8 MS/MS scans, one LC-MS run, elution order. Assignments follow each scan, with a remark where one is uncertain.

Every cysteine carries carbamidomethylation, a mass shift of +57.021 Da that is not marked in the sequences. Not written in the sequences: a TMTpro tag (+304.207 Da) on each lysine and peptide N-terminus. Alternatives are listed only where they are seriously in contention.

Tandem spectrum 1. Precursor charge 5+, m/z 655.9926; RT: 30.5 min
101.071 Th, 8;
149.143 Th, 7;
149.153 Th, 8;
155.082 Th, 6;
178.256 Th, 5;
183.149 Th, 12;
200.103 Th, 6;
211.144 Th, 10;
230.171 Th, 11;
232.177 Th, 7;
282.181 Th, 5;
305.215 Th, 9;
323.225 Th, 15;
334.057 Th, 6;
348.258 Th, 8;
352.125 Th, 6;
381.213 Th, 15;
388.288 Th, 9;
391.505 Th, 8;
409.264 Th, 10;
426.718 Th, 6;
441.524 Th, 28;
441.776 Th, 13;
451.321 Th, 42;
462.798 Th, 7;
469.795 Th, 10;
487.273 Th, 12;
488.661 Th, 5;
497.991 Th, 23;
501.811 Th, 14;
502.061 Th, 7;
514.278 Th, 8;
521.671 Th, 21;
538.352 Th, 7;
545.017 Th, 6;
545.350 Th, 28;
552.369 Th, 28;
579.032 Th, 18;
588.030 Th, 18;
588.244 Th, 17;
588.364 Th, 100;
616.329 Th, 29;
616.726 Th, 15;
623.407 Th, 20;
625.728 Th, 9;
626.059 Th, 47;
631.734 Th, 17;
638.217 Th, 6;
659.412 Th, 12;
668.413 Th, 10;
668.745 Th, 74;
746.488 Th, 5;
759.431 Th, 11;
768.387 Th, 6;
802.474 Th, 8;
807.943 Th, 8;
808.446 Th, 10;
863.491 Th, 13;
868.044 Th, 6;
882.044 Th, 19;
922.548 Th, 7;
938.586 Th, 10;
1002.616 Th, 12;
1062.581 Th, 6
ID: KKGQHAAEIQPLAQSH[+15.9949]ATK (prob. 0.75) or something else (prob. 0.25)
Peak identities: Imm-Q (101.07), int. PL-CO (183.15), int. AQ (200.10), int. PL (211.14), int. PLA (282.18), tag ion (305.22), y1 (451.32), y6-H2O++ (487.27), b5+++ (497.99), b6+++ (521.67), b7+++ (545.35), y2 (552.37), b8+++ (588.36), y3 (623.41), b9+++ (626.06), b10+++ (668.75), b5++ (746.49), y4-NH3 (759.43), y5 (863.49), b8++ (882.04), b9++ (938.59), b10++ (1002.62), y7 (1062.58)

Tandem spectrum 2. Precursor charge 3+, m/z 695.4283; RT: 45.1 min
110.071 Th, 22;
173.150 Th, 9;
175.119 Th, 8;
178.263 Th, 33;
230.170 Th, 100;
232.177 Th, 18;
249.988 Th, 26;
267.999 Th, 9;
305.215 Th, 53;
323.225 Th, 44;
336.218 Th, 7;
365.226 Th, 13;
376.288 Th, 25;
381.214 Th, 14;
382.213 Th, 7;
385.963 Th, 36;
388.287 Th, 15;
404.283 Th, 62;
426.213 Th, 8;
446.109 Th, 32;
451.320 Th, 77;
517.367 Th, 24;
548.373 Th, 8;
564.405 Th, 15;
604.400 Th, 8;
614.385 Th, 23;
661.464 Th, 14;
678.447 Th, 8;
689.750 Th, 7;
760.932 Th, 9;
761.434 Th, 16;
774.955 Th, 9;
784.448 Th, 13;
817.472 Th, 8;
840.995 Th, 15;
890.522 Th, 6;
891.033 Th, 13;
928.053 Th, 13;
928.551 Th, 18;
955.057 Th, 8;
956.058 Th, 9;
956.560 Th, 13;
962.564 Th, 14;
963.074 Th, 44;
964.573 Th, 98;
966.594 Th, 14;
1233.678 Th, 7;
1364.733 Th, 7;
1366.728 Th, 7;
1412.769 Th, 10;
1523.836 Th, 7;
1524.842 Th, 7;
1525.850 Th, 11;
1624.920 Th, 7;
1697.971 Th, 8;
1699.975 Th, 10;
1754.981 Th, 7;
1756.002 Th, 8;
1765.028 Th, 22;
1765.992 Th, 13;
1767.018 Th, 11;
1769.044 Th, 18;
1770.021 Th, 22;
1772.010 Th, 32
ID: VLSGED[-18.0106]KSNIK (prob. 0.40) or VLSGE[-18.0106]DKSNIK (prob. 0.30) or VLSGEDKS[-18.0106]NIK (prob. 0.15)
Peak identities under the best match: tag ion (305.22), a1 (376.29), b1 (404.28), y1 (451.32), b2 (517.37), y2 (564.41), b3 (604.40), y3 (678.45), p-NH3+++ (689.75), b9++ (760.93), b9++ isotope (761.43), y9++ (784.45), b10++ (817.47), y10++ (841.00)

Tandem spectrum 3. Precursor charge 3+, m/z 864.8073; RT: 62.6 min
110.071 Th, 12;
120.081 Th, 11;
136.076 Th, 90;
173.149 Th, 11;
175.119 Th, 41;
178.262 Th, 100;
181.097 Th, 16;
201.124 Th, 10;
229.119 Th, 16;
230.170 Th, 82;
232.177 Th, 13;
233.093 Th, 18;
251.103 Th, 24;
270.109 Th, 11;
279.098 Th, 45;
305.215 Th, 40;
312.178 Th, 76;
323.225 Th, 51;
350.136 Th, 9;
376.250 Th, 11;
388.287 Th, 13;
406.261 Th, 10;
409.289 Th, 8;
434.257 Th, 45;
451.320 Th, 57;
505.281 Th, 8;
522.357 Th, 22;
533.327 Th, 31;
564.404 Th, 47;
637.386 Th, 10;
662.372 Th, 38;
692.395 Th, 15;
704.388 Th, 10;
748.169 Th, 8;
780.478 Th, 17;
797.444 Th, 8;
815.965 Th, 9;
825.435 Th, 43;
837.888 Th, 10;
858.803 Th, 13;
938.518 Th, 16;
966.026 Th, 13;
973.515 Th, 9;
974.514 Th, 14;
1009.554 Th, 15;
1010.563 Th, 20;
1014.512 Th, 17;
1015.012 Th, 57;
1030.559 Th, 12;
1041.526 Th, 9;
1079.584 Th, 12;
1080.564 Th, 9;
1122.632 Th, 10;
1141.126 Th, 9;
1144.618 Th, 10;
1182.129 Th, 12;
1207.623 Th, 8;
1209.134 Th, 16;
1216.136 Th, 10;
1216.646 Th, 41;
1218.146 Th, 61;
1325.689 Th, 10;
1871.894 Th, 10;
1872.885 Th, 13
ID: EVEYIALSRDTTETDLK selected as M+1 (prob. 0.90)
Species: Mus musculus | Order taken from the database: S8-T11, T12-E13, T14-D15
Peak identities: Imm-Y (136.08), tag ion (305.22), a1 (406.26), b1 (434.26), y1 (451.32), b2 (533.33), y2 (564.40), b3 (662.37), y4 (780.48), b4 (825.44), p-NH3+++ (858.80), b5 (938.52), b6 (1009.55), y6 (1010.56), b15++ (1014.51), b15++ isotope (1015.01), y16++ (1079.58), b7 (1122.63)

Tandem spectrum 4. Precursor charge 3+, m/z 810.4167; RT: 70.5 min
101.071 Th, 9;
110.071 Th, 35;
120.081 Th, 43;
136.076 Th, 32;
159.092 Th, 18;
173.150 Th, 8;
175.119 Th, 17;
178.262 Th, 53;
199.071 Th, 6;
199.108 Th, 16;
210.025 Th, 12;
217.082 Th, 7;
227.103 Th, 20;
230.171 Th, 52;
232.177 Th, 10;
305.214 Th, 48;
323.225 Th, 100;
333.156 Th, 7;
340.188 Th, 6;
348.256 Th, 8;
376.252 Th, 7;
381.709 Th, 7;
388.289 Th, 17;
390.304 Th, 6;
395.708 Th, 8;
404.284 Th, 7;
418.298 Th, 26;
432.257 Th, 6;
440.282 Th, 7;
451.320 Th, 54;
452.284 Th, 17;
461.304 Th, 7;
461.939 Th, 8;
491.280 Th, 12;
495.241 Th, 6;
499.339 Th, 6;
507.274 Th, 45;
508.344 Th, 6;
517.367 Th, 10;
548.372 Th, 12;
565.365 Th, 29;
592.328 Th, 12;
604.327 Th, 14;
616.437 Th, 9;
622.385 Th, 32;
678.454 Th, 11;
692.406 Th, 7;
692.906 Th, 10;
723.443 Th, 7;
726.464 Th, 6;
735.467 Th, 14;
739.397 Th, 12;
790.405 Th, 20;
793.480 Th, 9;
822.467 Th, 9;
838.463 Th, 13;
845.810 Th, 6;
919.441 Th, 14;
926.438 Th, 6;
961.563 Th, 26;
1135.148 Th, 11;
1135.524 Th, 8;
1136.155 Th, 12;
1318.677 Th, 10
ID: SDPWESEFGQPELGNK selected as M+1 (prob. 0.99)
Species: Mus musculus | Order taken from the database: S1-D2, S6-E7, F8-Q10, P11-E12
Peak identities: Imm-Q (101.07), Imm-F (120.08), Imm-W (159.09), tag ion (305.21), int. FGQ (333.16), int. PEL (340.19), y1 (451.32), b2 (507.27), y2 (565.37), b3 (604.33), y3 (622.39), y4 (735.47), b4 (790.41), b5 (919.44), y6 (961.56), b7 (1135.52)

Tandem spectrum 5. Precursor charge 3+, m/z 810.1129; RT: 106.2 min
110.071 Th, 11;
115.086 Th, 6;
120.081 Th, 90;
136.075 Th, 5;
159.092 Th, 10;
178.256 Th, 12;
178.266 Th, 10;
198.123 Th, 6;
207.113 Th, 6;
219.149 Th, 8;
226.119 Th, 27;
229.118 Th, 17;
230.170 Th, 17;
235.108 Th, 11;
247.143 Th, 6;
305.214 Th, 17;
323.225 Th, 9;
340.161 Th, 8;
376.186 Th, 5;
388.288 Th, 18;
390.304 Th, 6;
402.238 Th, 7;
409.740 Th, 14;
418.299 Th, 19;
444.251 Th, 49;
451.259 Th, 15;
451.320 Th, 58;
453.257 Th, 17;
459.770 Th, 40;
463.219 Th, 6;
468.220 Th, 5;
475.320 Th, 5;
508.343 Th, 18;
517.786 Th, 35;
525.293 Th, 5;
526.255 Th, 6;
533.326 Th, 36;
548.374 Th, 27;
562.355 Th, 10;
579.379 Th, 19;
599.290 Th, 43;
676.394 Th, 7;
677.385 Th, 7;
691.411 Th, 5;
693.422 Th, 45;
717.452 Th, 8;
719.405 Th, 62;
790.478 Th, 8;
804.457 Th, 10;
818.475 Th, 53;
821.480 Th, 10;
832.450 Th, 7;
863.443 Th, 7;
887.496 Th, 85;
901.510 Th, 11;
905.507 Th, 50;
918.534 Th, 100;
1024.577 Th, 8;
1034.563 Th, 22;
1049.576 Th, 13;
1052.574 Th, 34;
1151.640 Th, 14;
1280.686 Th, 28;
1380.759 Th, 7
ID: IDWVSFVEVMPQNQK (prob. 0.99)
Species: Mus musculus | Order taken from the database: none
Peak identities: Imm-F (120.08), Imm-W (159.09), int. PQ-CO (198.12), int. SF-CO (207.11), int. FV-CO (219.15), int. PQ (226.12), int. VE (229.12), int. SF (235.11), int. FV (247.14), tag ion (305.21), int. PQN (340.16), int. FVE (376.19), a1 (390.30), b1 (418.30), y5-NH3++ (451.26), y1 (451.32), y5++ (459.77), int. SFVE (463.22), int. PQNQ (468.22), y6++ (525.29), b2 (533.33), y2-NH3 (562.36), y2 (579.38), y3-NH3 (676.39), a3 (691.41), y3 (693.42), b3 (719.41), a4 (790.48), y4-NH3 (804.46), b4 (818.48), y4 (821.48), b5-H2O (887.50), y5-NH3 (901.51), b5 (905.51), y5 (918.53), a6 (1024.58), b6-H2O (1034.56), y6 (1049.58), b6 (1052.57), b7 (1151.64), b8 (1280.69)

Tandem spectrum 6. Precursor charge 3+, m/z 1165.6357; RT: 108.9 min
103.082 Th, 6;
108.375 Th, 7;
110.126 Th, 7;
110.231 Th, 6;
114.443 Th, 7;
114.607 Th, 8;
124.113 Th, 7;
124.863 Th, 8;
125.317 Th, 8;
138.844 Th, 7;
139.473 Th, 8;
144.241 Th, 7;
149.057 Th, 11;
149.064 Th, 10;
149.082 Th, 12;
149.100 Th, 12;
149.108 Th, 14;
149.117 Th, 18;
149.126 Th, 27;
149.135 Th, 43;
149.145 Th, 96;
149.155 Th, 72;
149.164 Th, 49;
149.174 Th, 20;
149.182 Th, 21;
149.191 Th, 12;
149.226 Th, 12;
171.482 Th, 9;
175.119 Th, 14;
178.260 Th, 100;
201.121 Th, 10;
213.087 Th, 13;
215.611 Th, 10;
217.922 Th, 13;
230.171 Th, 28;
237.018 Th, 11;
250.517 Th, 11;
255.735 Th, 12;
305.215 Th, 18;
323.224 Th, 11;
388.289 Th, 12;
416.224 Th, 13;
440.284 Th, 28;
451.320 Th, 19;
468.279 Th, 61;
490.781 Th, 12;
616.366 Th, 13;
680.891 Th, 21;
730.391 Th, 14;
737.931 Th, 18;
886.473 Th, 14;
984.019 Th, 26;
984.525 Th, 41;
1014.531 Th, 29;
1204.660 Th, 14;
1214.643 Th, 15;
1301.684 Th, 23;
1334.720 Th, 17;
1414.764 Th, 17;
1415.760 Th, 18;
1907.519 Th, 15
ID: YPSKFEIYSENILSSLQGVTVNGPSR selected as M+1 (prob. 0.90)
Species: Mus musculus | Order taken from the database: P2-F5, I7-N11, S15-L16, G18-V19, T20-N22, G23-S25
Peak identities: y1 (175.12), tag ion (305.22), y4 (416.22), a1 (440.28), b1 (468.28), b5++ (616.37), b6++ (680.89), y7 (730.39), y9 (886.47), b11++ (984.02), b11++ isotope (984.53), y10 (1014.53), y12 (1214.64), y13 (1301.68), y14 (1414.76), y14 isotope (1415.76)

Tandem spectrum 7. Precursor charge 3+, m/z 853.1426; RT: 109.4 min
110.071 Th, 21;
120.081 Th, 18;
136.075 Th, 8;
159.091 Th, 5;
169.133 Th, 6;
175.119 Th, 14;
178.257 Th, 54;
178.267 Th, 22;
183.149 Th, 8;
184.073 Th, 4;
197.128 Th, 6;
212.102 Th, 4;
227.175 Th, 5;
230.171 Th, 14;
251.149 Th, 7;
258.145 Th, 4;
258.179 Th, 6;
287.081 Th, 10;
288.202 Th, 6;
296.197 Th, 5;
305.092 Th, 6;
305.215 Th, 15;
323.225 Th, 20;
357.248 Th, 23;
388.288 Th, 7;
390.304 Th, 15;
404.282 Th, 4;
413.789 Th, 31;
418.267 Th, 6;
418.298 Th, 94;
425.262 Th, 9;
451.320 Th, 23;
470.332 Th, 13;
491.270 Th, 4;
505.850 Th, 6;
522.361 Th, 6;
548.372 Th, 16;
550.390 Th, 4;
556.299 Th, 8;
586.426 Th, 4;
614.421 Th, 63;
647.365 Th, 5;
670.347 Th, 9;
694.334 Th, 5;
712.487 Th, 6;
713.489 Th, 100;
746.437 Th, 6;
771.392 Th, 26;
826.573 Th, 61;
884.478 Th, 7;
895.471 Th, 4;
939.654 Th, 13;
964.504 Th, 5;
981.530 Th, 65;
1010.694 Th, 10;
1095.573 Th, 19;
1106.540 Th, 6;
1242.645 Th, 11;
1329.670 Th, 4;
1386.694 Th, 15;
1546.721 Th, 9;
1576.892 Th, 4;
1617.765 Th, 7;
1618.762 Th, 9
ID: IPVVLLACGSFNPITNMHLR selected as M+1 (prob. 0.99)
Species: Mus musculus | Order taken from the database: P2-V3
Peak identities: Imm-H (110.07), Imm-F (120.08), int. PV-CO (169.13), y1 (175.12), int. PV (197.13), int. NP (212.10), int. LL (227.18), int. HL (251.15), int. CGS-H2O (287.08), y2 (288.20), int. PVV (296.20), int. CGS (305.09), tag ion (305.22), a1 (390.30), b1 (418.30), y3 (425.26), y8++ (491.27), y4 (556.30), a3 (586.43), b3 (614.42), y5 (670.35), int. PITNMH (694.33), b4 (713.49), y6 (771.39), b5 (826.57), y7 (884.48), b6 (939.65), y8-NH3 (964.50), y8 (981.53), b7 (1010.69), y9 (1095.57), y10 (1242.65), y11 (1329.67), y12 (1386.69), y13 (1546.72), y14 (1617.77), y14 isotope (1618.76)

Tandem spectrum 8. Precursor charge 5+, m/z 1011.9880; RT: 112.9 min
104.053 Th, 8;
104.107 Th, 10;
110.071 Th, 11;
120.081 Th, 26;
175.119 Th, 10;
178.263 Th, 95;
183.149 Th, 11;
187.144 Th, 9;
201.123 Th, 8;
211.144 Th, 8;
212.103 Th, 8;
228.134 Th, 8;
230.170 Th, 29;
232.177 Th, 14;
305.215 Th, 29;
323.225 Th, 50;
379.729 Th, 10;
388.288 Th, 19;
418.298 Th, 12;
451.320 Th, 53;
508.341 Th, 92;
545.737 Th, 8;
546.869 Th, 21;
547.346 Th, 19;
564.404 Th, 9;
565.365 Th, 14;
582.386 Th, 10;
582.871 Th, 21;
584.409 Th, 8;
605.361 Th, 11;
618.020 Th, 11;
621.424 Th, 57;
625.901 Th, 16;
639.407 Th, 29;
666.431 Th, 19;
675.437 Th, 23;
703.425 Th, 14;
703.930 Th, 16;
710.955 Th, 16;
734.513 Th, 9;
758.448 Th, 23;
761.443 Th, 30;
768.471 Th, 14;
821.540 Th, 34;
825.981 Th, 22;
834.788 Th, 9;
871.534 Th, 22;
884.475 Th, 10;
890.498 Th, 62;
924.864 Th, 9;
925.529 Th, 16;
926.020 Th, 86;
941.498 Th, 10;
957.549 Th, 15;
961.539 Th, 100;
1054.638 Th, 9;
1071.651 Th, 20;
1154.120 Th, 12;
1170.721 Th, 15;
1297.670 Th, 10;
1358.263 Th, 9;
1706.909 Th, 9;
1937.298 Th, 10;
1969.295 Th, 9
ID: EKLIASVADDEAAVPNNKITVVGVGQVGMACAISILGK selected as M+1 (prob. 0.80) or EKLIASVADDEAAVPN[+0.9840]NKITVVGVGQVGMACAISILGK (prob. 0.05) or something else (prob. 0.15)
Species: Mus musculus
Peak identities under the best match: Imm-M (104.05), int. TV (201.12), int. PN (212.10), int. QV (228.13), tag ion (305.22), y1 (451.32), y2 (508.34), b4++ (546.87), b5++ (582.39), y3 (621.42), b6++ (625.90), b7-H2O++ (666.43), b7++ (675.44), b8++ (710.96), y4 (734.51), int. PNNK (758.45), b9++ (768.47), y5 (821.54), b10++ (825.98), int. PNNKI (871.53), b11++ (890.50), b12++ (926.02), b13++ (961.54)

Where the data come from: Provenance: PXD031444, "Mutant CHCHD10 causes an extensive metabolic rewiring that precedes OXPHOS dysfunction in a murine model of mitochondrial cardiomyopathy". Source species: Mus musculus. Sample conditions: material: heart. The proteins underwent trypsin digestion. Instrument and fragmentation method: Orbitrap Fusion Lumos, HCD.